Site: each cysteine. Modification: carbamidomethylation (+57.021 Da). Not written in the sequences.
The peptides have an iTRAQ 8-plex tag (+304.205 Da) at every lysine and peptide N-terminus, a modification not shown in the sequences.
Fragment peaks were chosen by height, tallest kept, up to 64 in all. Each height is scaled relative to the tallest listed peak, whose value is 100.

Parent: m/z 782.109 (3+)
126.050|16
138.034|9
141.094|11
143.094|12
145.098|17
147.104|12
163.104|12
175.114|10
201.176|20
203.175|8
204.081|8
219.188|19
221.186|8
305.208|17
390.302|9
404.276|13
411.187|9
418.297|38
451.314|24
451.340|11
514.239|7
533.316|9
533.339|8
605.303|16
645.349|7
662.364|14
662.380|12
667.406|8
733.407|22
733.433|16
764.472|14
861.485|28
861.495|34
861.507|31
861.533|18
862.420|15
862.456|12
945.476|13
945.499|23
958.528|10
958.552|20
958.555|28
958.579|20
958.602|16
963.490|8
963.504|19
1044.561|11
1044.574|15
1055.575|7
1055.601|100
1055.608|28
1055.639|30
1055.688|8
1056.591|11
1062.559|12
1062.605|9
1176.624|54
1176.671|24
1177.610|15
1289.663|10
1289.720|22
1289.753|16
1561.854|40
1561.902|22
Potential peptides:
1. VEEAETVNIPPPPTDK	0.99
Modifications: only the fixed ones | Cleavages seen: 13 of 15 | Observed mass: 2343.305 Da
Marked peaks:
126.050|16 = n/a
138.034|9 = n/a
141.094|11 = n/a
143.094|12 = n/a
145.098|17 = n/a
147.104|12 = n/a
163.104|12 = n/a
175.114|10 = n/a
201.176|20 = n/a
203.175|8 = n/a
204.081|8 = n/a
219.188|19 = n/a
221.186|8 = n/a
305.208|17 = n/a
390.302|9 = n/a
404.276|13 = b1
411.187|9 = int(PPTD)
418.297|38 = n/a
451.314|24 = y1
451.340|11 = n/a
514.239|7 = n/a
533.316|9 = b2
533.339|8 = n/a
605.303|16 = n/a
645.349|7 = n/a
662.364|14 = b3
662.380|12 = n/a
667.406|8 = y3
733.407|22 = b4
733.433|16 = n/a
764.472|14 = n/a
861.485|28 = n/a
861.495|34 = y5
861.507|31 = n/a
861.533|18 = n/a
862.420|15 = n/a
862.456|12 = b5
945.476|13 = b6-18
945.499|23 = n/a
958.528|10 = n/a
958.552|20 = y6
958.555|28 = n/a
958.579|20 = n/a
958.602|16 = n/a
963.490|8 = b6
963.504|19 = n/a
1044.561|11 = b7-18
1044.574|15 = n/a
1055.575|7 = n/a
1055.601|100 = y7
1055.608|28 = n/a
1055.639|30 = n/a
1055.688|8 = n/a
1056.591|11 = n/a
1062.559|12 = b7
1062.605|9 = n/a
1176.624|54 = b8
1176.671|24 = n/a
1177.610|15 = n/a
1289.663|10 = n/a
1289.720|22 = n/a
1289.753|16 = n/a
1561.854|40 = n/a
1561.902|22 = n/a

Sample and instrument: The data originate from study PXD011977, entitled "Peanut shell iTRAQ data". The sample analysed here came from Arachis hypogaea. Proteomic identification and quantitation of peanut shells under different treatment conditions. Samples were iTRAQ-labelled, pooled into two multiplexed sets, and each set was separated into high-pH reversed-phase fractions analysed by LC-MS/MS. Sample conditions: run type: fraction series; material: shell; extract: high-pH reversed-phase peptide fraction; itraq channels: mixed treatment conditions. Protein cleavage by trypsin. These spectra were measured on TripleTOF 5600.